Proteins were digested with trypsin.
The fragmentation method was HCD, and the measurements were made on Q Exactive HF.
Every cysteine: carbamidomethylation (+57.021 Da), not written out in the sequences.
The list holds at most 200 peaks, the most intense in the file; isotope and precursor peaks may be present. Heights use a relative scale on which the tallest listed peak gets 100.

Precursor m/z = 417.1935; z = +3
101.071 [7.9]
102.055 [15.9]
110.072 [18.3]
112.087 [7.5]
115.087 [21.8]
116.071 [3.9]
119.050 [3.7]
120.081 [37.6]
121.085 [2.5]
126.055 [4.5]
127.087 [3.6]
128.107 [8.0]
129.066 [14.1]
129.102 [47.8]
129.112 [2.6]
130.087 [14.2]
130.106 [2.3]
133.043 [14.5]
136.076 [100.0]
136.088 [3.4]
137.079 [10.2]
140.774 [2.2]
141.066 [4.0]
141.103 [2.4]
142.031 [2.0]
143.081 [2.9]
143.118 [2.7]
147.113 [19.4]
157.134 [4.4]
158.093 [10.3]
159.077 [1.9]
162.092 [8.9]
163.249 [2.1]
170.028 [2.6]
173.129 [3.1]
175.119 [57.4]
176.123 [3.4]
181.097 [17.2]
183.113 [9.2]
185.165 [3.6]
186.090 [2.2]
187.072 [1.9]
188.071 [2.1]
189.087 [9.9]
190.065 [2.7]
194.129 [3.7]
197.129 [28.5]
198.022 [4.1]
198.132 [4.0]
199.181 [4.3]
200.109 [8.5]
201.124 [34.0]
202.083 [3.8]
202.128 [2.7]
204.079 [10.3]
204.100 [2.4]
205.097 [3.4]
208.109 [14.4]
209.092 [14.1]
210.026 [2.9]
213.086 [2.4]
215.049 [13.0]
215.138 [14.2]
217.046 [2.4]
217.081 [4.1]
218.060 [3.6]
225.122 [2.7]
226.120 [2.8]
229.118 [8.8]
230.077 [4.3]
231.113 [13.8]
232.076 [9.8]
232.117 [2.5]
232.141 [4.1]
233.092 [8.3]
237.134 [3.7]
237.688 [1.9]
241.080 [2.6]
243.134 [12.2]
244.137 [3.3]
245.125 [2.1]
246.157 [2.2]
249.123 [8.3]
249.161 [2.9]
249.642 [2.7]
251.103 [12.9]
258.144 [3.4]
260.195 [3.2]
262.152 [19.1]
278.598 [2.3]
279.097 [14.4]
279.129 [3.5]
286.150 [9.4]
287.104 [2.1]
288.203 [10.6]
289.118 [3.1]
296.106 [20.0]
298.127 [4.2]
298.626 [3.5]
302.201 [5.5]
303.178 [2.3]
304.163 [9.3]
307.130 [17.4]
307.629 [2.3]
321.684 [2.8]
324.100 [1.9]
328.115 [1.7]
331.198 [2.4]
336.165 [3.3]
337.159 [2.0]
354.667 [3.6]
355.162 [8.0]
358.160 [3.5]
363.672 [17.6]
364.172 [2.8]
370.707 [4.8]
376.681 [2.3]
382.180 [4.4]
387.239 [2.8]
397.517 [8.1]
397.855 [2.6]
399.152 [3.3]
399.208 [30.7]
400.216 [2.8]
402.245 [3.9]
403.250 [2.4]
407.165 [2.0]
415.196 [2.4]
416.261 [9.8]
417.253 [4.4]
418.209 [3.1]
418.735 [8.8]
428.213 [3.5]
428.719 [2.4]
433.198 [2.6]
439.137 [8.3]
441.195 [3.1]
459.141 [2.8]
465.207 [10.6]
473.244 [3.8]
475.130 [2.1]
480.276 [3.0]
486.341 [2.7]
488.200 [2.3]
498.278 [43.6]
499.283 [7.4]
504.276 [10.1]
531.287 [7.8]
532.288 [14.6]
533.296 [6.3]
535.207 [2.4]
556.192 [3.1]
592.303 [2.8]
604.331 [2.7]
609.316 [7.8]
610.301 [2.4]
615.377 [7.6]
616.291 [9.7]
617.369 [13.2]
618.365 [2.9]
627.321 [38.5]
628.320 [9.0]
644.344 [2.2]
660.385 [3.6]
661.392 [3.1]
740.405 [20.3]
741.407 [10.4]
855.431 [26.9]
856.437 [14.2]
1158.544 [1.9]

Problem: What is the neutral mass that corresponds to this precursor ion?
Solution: 1248.559 Da; that is (m/z − 1.00728) times 3.

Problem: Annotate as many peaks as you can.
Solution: imm(Y) (136.076) | y1+ (175.119) | y4+ (498.278) | y5+ (627.321) | y3+ (399.208) | y7+ (855.431) | y6+ (740.405) | y2+ (262.152) | imm(H) (110.072) | imm(E) (102.055) | imm(C(cam)) (133.043) | y7+ 13C (856.437) | y6+ 13C (741.407) | y1-NH3+ (158.093) | a2+ (204.079) | imm(Y) 13C (137.079) | b2+ (232.076) | y5+ 13C (628.320) | y3++ (200.109) | y5-H2O+ (609.316) | imm(R-NH3) (112.087) | y4+ 13C (499.283) | y6++ (370.707) | y3-NH3+ (382.180) | internal DLE (358.160) | y1+ 13C (176.123) | y4++ (249.642) | imm(R) (129.112) | y5-NH3+ (610.301) | y2-NH3+ (245.125)

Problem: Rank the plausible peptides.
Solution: ACYDLEVHSR (almost certain)